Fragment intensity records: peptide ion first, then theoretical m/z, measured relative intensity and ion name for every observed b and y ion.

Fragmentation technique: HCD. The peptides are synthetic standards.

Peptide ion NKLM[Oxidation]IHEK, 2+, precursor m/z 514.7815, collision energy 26
[786.418,100] "y6"
[673.334,36] "y5"
[243.145,28] "b2"
[457.760,26] "y7^2+"
[356.229,17] "b3"
[276.155,15] "y2"
[147.113,14] "y1"
[753.408,14] "b6"
[441.729,13] "b7^2+"
[882.450,13] "b7"
[413.214,10] "y3"
[526.298,10] "y4"
[616.349,6] "b5"
[503.265,5] "b4"
[377.207,4] "b6^2+"

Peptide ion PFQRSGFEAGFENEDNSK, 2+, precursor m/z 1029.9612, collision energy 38
[949.453,100] "b8"
[234.145,81] "y2"
[1077.511,61] "b10"
[348.188,58] "y3"
[463.215,43] "y4"
[1353.622,38] "b12"
[147.113,35] "y1"
[529.288,29] "b4"
[1020.490,29] "b9"
[1224.580,27] "b11"
[820.410,24] "b7"
[245.128,23] "b2"
[592.257,21] "y5"
[706.300,21] "y6"
[373.187,18] "b3"
[1467.665,14] "b13"
[616.320,8] "b5"
[673.342,8] "b6"
[835.343,8] "y7"
[510.749,7] "b9^2+"
[539.259,7] "b10^2+"
[1711.735,6] "b15"
[677.315,5] "b12^2+"
[981.435,5] "y17^2+"

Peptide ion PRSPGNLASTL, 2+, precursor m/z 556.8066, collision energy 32
[793.432,100] "b8"
[609.310,65] "b6"
[233.150,61] "y2"
[722.394,56] "b7"
[361.701,44] "b7^2+"
[880.464,38] "b9"
[397.219,25] "b8^2+"
[132.102,20] "y1"
[305.159,15] "b6^2+"
[440.735,9] "b9^2+"
[981.511,9] "b10"
[254.161,8] "b2"
[320.182,8] "y3"
[341.193,7] "b3"
[495.267,5] "b5"
[391.219,3] "y4"
[491.259,3] "b10^2+"
[772.420,2] "y8"
[1015.553,2] "y10"